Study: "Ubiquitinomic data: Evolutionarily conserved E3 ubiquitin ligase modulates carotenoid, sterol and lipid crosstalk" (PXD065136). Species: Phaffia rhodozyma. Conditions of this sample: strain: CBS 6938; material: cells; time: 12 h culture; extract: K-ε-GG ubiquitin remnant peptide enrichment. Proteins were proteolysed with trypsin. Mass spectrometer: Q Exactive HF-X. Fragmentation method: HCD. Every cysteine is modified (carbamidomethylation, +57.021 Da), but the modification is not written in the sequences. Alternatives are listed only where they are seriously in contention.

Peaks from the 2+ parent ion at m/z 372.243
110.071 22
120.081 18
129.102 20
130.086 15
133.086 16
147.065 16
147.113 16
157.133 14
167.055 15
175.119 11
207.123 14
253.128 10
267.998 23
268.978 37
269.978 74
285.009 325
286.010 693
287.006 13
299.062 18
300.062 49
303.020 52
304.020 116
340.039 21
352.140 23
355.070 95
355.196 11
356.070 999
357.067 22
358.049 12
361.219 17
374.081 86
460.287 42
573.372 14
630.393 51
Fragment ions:
630.39 → y6
460.29 → y4
361.22 → y3
573.37 → y5
175.12 → y1
Best match: LGIVSVR
Confidence in the match: fairly high, 90%
Mods: none; Calculated monoisotopic mass: 742.4701 Da; Bonds covered: 5 of 6; From protein: Nucleolar protein 58 (A0A0F7SHJ1); Position in protein: 415-421; Organism: Phaffia rhodozyma; Precursor neutral mass: 742.471 Da; Stretches of unproven order: S5-V6